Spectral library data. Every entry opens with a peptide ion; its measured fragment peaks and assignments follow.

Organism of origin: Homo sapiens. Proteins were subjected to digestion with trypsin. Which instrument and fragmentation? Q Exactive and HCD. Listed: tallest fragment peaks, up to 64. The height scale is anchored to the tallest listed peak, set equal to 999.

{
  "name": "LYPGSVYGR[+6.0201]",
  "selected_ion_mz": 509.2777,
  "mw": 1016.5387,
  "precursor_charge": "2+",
  "Mz": [101.072, 104.053, 110.072, 117.105, 120.081, 126.055, 127.087, 129.103, 130.087, 134.994, 136.076, 136.087, 137.104, 137.117, 141.103, 143.118, 147.113, 155.082, 155.127, 159.078, 159.092, 167.021, 169.135, 173.129, 175.121, 181.140, 185.093, 185.165, 197.129, 212.150, 217.136, 221.134, 226.119, 238.163, 242.115, 249.161, 249.186, 251.151, 252.182, 277.155, 313.188, 323.172, 327.709, 341.183, 362.198, 371.204, 384.200, 401.225, 477.214, 500.290, 504.246, 534.236, 587.325, 601.810, 626.334, 642.346, 643.342, 644.347, 700.395, 724.371, 740.392, 741.401, 774.413, 904.454],
  "abundance": [44, 41, 187, 39, 172, 30, 67, 96, 37, 31, 906, 48, 52, 89, 33, 42, 28, 136, 74, 34, 34, 32, 44, 51, 35, 158, 28, 35, 30, 33, 79, 33, 37, 27, 89, 494, 26, 26, 27, 65, 59, 31, 31, 52, 146, 798, 29, 167, 36, 80, 28, 33, 225, 43, 38, 26, 35, 657, 38, 34, 31, 999, 42, 34],
  "label": ["", "", "", "", "", "", "internal PG-CO", "", "", "", "imm. Y", "", "", "", "", "", "", "internal PG", "", "", "", "", "", "", "", "y1", "", "", "", "", "", "y2-NH3", "", "y2", "internal PGS", "a2", "", "", "", "b2", "", "", "", "internal PGSV", "y7-H2O++", "y7++", "y3-NH3", "y3", "", "y4", "internal PGSVY", "", "y5", "", "y6-H2O", "", "", "y6", "", "y7-NH3", "", "y7", "", ""]
}
ID confidence: secure